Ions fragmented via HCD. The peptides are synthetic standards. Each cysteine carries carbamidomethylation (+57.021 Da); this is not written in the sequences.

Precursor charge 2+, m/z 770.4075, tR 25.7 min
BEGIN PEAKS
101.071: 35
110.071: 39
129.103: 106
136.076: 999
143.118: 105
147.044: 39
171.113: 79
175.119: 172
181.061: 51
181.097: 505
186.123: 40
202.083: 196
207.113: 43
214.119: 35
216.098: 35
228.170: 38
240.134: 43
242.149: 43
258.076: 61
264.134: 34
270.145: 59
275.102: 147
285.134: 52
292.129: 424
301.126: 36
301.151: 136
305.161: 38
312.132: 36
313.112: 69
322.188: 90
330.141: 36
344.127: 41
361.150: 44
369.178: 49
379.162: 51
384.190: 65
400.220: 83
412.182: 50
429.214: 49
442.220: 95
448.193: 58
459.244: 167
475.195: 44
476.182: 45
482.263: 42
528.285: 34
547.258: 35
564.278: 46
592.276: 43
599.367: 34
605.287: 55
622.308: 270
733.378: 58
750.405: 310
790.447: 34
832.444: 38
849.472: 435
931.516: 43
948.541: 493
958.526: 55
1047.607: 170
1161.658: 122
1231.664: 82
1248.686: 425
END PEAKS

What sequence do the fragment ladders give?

The precursor at m/z 770.4075 with charge 2+ has a neutral mass of 1538.800 Da.

y-ion series, C-terminus onward, starting at 19.018 (water plus a proton):
y1 175.119: +156.101 = R
y2 322.188: +147.069 = F
y3 459.244: +137.056 = H
y4 622.308: +163.064 = Y
y5 750.405: +128.097 = K
y6 849.472: +99.067 = V
y7 948.541: +99.069 = V
y8 1047.607: +99.066 = V
y9 1161.658: +114.051 = N
y10 1248.686: +87.028 = S
From the final y ion to the whole peptide (MH+): 291.12 = a gap consistent with Q + Y

b series, N-terminal end first, starting from the mass of a proton (1.007):
b2 292.129: +291.122 = a gap consistent with Q + Y
b3 379.162: +87.033 = S
b5 592.276: +213.114 = a gap consistent with G + R, or N + V

These singly charged ions give only part of the sequence: [291.122]SNVVVKYHFR.

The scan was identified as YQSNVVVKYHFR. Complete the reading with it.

291.122 Da is YQ, whose residues add up to 291.122.
Peptide mass: 1538.799 Da (calculated).

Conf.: 0.99
Peak labels: y1 175.12; y2 322.19; y3 459.24; y4 622.31; y5 750.41; y6 849.47; y7 948.54; y8 1047.61; y9 1161.66; y10 1248.69; b2 292.13; b3 379.16; b5 592.28; y2-NH3 305.16; y3-NH3 442.22; y4-NH3 605.29; y5-NH3 733.38; y6-NH3 832.44; y7-NH3 931.52; y10-NH3 1231.66; b2-NH3 275.10; b3-H2O 361.15; b4-H2O 475.20; b4-NH3 476.18; a2 264.13; a5 564.28; internal NV-CO 186.12; internal SN 202.08; internal NV 214.12; internal QS 216.10; internal VK 228.17; internal HF 285.13; internal SNV 301.15; internal QSN-H2O 312.13; internal QSN 330.14; internal SNVV 400.22; imm(Q) 101.07; imm(H) 110.07; imm(Y) 136.08